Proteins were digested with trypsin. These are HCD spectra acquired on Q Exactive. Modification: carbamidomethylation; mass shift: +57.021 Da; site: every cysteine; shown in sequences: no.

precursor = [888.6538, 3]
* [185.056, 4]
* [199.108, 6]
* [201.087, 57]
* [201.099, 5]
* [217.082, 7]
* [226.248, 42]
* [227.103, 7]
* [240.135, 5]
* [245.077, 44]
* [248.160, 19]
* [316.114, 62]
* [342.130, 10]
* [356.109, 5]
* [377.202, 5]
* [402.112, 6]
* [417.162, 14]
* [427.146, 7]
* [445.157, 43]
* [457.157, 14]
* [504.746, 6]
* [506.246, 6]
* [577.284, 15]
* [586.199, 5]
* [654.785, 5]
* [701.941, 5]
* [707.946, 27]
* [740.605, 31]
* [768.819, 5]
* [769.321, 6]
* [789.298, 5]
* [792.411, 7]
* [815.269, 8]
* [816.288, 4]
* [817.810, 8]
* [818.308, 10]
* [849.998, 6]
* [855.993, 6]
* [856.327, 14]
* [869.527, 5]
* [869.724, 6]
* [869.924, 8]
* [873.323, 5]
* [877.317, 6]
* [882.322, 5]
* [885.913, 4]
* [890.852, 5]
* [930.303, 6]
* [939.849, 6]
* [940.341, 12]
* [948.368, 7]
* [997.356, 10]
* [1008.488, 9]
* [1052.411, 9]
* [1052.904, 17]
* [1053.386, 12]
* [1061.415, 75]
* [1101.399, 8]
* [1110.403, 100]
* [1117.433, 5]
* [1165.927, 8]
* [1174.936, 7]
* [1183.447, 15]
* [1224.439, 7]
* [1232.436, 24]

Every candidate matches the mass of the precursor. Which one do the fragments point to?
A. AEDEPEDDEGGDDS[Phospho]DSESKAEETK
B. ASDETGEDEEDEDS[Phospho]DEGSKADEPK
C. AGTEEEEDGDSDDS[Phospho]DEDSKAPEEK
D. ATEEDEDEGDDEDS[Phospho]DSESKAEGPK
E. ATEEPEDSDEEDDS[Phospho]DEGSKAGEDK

A fits best.

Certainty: confident
Fragment assignments:
- 248.160: y2
- 377.202: y3
- 506.246: y4
- 577.284: y5
- 792.411: y7
- 1008.488: y9
- 504.746: y9++
- 789.298: y14++
- 817.810: y15++
- 882.322: y16++
- 939.849: y17++
- 997.356: y18++
- 1110.403: y20++
- 1174.936: y21++
- 1232.436: y22++
- 201.087: b2
- 316.114: b3
- 445.157: b4
- 768.819: y15-H3PO4++
- 873.323: y16-H2O++
- 890.852: y17-H3PO4++
- 948.368: y18-H3PO4++
- 1061.415: y20-H3PO4++
- 1101.399: y20-H2O++
- 1165.927: y21-H2O++
- 1183.447: y22-H3PO4++
- 427.146: b4-H2O
- 417.162: a4
- 855.993: prec-H3PO4+++
- 199.108: internal EP-CO
- 217.082: internal SE
- 227.103: internal EP
- 245.077: internal ED
- 342.130: internal DEP
- 457.157: internal PEDD
- 586.199: internal PEDDE
- 769.321: y15-H3PO4++ iso1
- 818.308: y15++ iso1
- 856.327: prec-H3PO4+++ iso1